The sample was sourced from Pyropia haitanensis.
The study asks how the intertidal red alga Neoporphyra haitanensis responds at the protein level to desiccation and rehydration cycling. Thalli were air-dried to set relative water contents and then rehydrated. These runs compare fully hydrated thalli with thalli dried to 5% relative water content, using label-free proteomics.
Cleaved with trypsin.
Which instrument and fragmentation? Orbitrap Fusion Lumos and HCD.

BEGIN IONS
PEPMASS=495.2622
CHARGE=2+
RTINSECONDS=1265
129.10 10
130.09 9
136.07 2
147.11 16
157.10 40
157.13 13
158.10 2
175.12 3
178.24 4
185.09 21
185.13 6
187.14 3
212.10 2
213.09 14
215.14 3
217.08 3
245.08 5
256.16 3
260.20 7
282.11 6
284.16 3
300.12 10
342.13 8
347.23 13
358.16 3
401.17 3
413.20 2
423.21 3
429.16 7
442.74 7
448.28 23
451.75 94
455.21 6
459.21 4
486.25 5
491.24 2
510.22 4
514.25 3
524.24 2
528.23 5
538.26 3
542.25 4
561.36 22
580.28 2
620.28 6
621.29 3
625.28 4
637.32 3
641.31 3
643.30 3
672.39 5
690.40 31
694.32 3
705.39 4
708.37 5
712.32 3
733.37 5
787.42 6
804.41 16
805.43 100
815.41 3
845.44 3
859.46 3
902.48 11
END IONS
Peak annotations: y1-H2O = 129.10; y1-NH3 = 130.09; y1 = 147.11; a2 = 157.10; b2 = 185.09; int LT-CO = 187.14; int PD = 213.09; int LT = 215.14; int DE-CO = 217.08; int DE = 245.08; y2 = 260.20; b3-H2O = 282.11; b3 = 300.12; int PDE = 342.13; y3 = 347.23; int DEL = 358.16; a4 = 401.17; b4 = 429.16; y8-H2O^2 = 442.74; y4 = 448.28; y8^2 = 451.75; int DELT = 459.21; p-H2O^2 = 486.25; a5 = 514.25; b5-H2O = 524.24; b5 = 542.25; y5 = 561.36; b6-H2O = 625.28; b6 = 643.30; y6-H2O = 672.39; y6 = 690.40; b7-H2O = 712.32; y7-H2O = 787.42; y7 = 805.43; y8 = 902.48
ID: SPDELTSLK
Conf.: confident
PTMs: none
Elemental formula: C42H72N10O17
Theoretical neutral mass: 988.5077 Da
Precursor mass error: +2.2 ppm
Matched intensity: 81%
Precursor neutral mass: 988.510 Da